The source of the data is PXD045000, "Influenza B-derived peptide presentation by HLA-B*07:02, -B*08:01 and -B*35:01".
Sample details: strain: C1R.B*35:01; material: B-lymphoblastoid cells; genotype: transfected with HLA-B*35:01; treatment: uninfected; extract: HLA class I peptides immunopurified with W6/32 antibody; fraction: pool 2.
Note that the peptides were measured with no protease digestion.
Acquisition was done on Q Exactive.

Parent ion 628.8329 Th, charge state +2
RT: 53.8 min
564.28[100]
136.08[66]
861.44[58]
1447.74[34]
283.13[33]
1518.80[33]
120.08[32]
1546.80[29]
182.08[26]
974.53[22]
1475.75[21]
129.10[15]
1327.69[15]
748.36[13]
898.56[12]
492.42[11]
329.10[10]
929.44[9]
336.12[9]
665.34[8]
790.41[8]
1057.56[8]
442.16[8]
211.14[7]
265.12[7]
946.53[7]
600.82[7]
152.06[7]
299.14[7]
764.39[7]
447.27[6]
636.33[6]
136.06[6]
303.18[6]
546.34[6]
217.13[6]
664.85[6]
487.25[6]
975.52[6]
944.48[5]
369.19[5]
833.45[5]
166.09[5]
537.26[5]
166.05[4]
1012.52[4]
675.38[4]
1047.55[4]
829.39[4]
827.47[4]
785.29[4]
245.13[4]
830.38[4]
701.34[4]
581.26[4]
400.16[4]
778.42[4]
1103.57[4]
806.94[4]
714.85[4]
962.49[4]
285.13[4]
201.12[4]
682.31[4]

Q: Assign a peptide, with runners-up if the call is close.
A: LPVHVEDALTY 99%

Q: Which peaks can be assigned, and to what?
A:
ion	m/z
y1+ +Y	182.08
y2+ +T	283.13
b2+ +LP	211.14
b4+ +VH	447.27
b5+ +V	546.34
b6+ +E	675.38
b7+ +D	790.41
b8+ +A	861.44
b9+ +L	974.53
y2-H2O+	265.12
y8-H2O+	929.44
b10-H2O+	1057.56
a8+	833.45
a9+	946.53
Y immonium	136.08

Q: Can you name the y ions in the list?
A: y1 and y2.

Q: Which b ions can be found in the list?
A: b2, b4, b5, b6, b7, b8 and b9.

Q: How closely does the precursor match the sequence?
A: Computed m/z 628.8297, giving +5.1 ppm error.

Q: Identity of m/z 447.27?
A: m/z 447.27 is assigned as b4+, that is, the first 4 residues (LPVH), charge 1+.